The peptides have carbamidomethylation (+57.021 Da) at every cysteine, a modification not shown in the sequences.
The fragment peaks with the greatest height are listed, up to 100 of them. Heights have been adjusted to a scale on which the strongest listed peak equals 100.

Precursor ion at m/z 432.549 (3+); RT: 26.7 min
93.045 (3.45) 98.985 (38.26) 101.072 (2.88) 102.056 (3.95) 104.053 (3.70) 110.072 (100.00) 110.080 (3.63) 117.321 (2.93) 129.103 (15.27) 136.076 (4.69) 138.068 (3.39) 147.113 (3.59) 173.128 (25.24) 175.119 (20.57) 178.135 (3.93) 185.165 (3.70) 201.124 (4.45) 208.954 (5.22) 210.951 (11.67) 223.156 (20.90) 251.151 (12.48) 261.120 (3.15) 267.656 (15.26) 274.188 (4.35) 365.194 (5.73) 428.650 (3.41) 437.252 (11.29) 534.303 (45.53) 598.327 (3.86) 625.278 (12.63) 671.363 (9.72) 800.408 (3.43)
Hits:
1) HINMEHPYVR (99%)
Modified residues: none; Chemical formula: C57H86N18O15S; Calculated monoisotopic mass: 1294.6241 Da; Intensity explained: 67%; Bond coverage: 8 of 9; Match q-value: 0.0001; Protein's organism: Dreissena polymorpha; Residues whose order the peaks leave open: H1-I2
Interpreted peaks: 102.056: Imm-E; 104.053: Imm-M; 110.072: Imm-H; 136.076: Imm-Y; 175.119: y1; 223.156: a2; 251.151: b2; 267.656: y4^2; 274.188: y2; 365.194: b3; 437.252: y3; 534.303: y4; 625.278: b5; 671.363: y5; 800.408: y6

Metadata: The sample originates from Dreissena polymorpha. The digest was prepared with trypsin. Data acquired on Q Exactive HF.